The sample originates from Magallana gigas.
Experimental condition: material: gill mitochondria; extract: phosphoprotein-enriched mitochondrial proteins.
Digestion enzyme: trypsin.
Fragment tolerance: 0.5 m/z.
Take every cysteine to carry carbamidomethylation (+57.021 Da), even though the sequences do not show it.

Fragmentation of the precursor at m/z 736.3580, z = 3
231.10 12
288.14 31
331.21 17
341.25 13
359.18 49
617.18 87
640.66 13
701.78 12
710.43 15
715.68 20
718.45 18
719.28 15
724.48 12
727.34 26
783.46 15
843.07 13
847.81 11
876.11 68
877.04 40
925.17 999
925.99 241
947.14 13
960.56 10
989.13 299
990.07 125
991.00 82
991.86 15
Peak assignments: 925.17 (y20++) | 617.18 (y20+++) | 989.13 (y22++ +GA) | 288.14 (b3 +TEG) | 359.18 (b4 +A)
Best match: TEGAPGEGGDAALLEEGGALHGAK
Assignment confidence: probable, 90%
Alternative assignments: n/a
Calculated monoisotopic mass: 2206.0502 Da
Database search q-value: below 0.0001